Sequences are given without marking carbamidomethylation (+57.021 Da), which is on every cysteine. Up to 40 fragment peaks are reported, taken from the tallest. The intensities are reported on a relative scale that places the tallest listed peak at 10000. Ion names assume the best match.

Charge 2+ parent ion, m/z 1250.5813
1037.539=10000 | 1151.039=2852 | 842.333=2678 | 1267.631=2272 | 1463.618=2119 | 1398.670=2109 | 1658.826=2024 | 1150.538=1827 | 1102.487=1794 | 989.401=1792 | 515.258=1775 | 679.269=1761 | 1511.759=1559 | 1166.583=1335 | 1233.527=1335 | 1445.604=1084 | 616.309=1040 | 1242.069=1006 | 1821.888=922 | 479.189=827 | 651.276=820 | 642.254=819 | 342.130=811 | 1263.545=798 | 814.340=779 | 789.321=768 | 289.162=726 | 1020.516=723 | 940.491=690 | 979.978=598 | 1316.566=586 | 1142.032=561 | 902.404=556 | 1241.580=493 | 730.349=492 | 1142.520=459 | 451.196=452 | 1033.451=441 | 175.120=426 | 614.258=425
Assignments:
175.12: y1
289.16: y2
515.26: y4
616.31: y5
730.35: y6
940.49: y8
1037.54: y9
1166.58: y10
1267.63: y11
1398.67: y12
1511.76: y13
1658.83: y14
1821.89: y15
979.98: y16^2
1150.54: y19^2
679.27: b6
842.33: b7
989.40: b8
1102.49: b9
1233.53: b10
1463.62: b12
1020.52: y9-17
1142.03: y19-17^2
1316.57: b11-18
1445.60: b12-18
651.28: a6
814.34: a7
1241.58: prec-18^2
1242.07: prec-17^2
342.13: internal-PED
479.19: internal-PEDH
642.25: internal-PEDHY
789.32: internal-PEDHYF
1151.04: y19^2 13C
Match: AEPEDHYFLMTEPPLNTPENR
Assignment confidence: almost certain
Close rivals: n/a
Mods: none | Calculated monoisotopic mass: 2499.1376 Da | Precursor mass error: +4.2 ppm | Share of listed intensity explained: 94% | Protein match: Actin-related protein 3B (ACTR3B, Q9P1U1)

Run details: The sample material stems from Homo sapiens. Proteins were subjected to digestion with trypsin. These are HCD spectra.